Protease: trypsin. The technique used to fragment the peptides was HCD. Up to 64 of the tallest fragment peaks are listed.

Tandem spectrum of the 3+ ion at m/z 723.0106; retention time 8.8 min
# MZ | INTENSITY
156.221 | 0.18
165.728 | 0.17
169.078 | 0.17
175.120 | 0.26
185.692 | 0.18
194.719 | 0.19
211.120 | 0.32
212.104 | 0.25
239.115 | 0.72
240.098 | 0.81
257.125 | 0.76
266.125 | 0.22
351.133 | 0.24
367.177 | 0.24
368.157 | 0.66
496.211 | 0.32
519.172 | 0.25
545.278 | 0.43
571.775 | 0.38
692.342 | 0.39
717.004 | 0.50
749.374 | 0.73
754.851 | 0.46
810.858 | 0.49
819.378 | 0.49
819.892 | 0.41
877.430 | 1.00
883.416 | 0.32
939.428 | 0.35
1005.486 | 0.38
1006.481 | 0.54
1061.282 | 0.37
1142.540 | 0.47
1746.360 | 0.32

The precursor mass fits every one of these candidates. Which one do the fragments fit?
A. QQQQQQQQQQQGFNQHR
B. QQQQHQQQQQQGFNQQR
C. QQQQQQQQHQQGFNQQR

Candidate C: QQQQQQQQHQQGFNQQR. b and y ions matched to peaks: 4 for A, 7 for B and 9 for C.

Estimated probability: 0.99
Fragment matches: y1 = 175.120, b2-H2O = 239.115, b2-NH3 = 240.098, b2 = 257.125, internal QH = 266.125, b3-H2O = 367.177, b3-NH3 = 368.157, b4-NH3 = 496.211, y4 = 545.278, y9^2 = 571.775, y5 = 692.342, precursor-H2O^3 = 717.004, y6 = 749.374, y13-NH3^2 = 819.378, y7 = 877.430, y14-NH3^2 = 883.416, y8 = 1005.486, y9 = 1142.540